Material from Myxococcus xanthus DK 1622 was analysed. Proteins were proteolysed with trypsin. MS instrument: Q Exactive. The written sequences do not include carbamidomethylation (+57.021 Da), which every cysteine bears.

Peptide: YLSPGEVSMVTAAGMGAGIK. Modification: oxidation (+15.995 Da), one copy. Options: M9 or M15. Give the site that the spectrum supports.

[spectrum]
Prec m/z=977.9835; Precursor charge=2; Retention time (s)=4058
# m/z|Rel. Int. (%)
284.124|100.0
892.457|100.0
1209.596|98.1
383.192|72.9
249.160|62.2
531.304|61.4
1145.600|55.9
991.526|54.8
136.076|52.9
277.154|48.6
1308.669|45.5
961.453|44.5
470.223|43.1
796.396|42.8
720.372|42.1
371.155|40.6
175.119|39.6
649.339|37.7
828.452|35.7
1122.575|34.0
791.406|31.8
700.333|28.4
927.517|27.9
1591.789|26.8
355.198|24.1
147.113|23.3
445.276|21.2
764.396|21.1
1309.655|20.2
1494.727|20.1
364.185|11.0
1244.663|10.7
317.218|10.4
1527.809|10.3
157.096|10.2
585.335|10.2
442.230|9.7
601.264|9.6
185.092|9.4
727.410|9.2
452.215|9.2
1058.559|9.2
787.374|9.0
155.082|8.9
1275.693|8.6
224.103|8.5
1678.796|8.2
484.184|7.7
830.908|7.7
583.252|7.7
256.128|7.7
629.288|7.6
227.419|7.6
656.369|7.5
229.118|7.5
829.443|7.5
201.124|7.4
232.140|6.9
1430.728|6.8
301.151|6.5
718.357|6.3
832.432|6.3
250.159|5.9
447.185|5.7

The modification is assigned to M15: YLSPGEVSMVTAAGM(ox)GAGIK. y8 at 720.372, y10 at 892.457 and y11 at 991.526: consistent with M15, not with M9.

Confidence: very high
Assignments:
imm Y: 136.076
y1: 147.113
int. PG: 155.082
int. SP-CO: 157.096
int. SP: 185.092
int. LS: 201.124
int. EV: 229.118
a2: 249.160
b2: 277.154
int. PGE: 284.124
int. TAAG: 301.151
y3: 317.218
int. LSPG: 355.198
b3: 364.185
int. SPGE: 371.155
int. PGEV: 383.192
y5: 445.276
int. PGEVS: 470.223
y7-CH4SO: 585.335
int. PGEVSM: 601.264
b6-H2O: 629.288
y7: 649.339
y8-CH4SO: 656.369
y8: 720.372
y9-CH4SO: 727.410
y17-CH4SO^2: 764.396
y9: 791.406
y17^2: 796.396
y18-H2O^2: 830.908
y10: 892.457
y11: 991.526
y12: 1122.575
y13-CH4SO: 1145.600
y13: 1209.596
y14-CH4SO: 1244.663
y14: 1308.669
y16-CH4SO: 1430.728
y16: 1494.727
y17: 1591.789
y18: 1678.796